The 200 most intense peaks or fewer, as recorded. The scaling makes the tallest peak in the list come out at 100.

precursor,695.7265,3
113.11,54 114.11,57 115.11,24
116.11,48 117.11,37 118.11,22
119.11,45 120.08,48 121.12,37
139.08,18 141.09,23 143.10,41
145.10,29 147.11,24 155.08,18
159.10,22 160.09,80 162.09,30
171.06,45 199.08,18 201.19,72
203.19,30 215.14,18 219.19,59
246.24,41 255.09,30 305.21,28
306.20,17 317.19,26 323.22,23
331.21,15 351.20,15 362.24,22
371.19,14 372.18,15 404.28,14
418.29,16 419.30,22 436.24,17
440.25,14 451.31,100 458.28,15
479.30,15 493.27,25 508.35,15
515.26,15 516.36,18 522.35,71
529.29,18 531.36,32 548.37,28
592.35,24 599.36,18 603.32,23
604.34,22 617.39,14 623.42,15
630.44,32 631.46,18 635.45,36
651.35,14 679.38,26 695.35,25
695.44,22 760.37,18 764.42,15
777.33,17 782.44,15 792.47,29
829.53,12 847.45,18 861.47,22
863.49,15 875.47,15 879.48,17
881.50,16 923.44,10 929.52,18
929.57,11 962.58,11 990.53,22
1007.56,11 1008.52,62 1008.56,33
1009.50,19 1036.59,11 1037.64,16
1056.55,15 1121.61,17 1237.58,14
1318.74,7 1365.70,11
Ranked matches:
  [+304.2054]-GMVSLSEIEEALAK[+304.2054] 0.99
Modified residues: an iTRAQ 8-plex tag on the N-terminus and an iTRAQ 8-plex tag on K14
Chemical formula: C77[13C]14H157N21[15N]2O29S
Theoretical neutral mass: 2084.1649 Da
Precursor error: -3.4 ppm
Matched intensity: 35%
Cleavages seen: 11 of 13
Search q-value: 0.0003
Taxon: Mus musculus
Precursor neutral mass: 2084.158 Da
Residues the ladder does not order: E9-A11
Peak assignments: 113.11: reporter, 114.11: reporter, 115.11: reporter, 116.11: reporter, 117.11: reporter, 118.11: reporter, 119.11: reporter, 121.12: reporter, 305.21: cleaved tag, 362.24: b(1), 451.31: y(1), 493.27: b(2), 522.35: y(2), 592.35: b(3), 635.45: y(3), 679.38: b(4), 792.47: b(5), 861.47: b(6)-18, 879.48: b(6), 990.53: b(7)-18, 1008.52: b(7), 1121.61: b(8)

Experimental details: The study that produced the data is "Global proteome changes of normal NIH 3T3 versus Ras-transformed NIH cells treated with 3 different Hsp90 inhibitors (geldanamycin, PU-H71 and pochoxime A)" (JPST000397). Sample species: Mus musculus. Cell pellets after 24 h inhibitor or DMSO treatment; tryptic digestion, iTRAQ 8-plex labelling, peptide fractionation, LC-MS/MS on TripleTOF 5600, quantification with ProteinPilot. Protease used: trypsin. The mass spectrometer was TripleTOF 5600.